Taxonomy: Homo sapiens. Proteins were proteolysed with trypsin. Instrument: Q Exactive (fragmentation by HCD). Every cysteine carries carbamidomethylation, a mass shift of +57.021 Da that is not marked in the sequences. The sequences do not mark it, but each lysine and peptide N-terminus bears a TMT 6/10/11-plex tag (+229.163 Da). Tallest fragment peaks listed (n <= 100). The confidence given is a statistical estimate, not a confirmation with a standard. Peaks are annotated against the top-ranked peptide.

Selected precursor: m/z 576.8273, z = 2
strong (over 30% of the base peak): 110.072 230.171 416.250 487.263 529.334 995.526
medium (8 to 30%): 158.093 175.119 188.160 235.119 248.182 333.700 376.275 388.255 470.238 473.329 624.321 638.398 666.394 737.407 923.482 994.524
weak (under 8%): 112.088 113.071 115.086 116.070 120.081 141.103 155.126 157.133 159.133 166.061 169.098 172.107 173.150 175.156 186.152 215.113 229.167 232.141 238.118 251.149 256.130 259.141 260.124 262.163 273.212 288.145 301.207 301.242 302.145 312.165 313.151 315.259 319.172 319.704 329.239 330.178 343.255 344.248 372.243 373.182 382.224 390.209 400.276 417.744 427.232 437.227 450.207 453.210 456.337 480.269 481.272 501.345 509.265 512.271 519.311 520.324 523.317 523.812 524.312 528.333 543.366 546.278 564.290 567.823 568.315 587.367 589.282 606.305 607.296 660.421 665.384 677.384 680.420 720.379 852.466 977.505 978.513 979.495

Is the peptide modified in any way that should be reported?
Modifications to report: none.

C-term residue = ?
That is arginine (R).

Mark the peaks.
y1+ +R 175.119
y2+ +G 232.141
y3+ +S 319.172
y4+ +A 390.209
y5+ +P 487.263
y6+ +H 624.321
y7+ +I 737.407
b1+ +W 416.250
b2+ +I 529.334
b3+ +H 666.394
b4++ +P 382.224
b5++ +A 417.744
y1-NH3+ 158.093
y2-NH3+ 215.113
y3-NH3+ 302.145
y4-NH3+ 373.182
y5-NH3+ 470.238
y6-H2O+ 606.305
y6-NH3+ 607.296
y7-NH3+ 720.379
a1+ 388.255
a3+ 638.398
precursor-H2O++ 567.823
precursor-NH3++ 568.315
int(PA-CO) 141.103
int(PA) 169.098
int(HP) 235.119
int(PAS-H2O) 238.118
int(IH) 251.149
int(PAS) 256.130
int(PASG) 313.151
immonium H 110.072
immonium R-NH3 112.088
tag ion 230.171

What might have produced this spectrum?
1) WIHPASGR, 0.99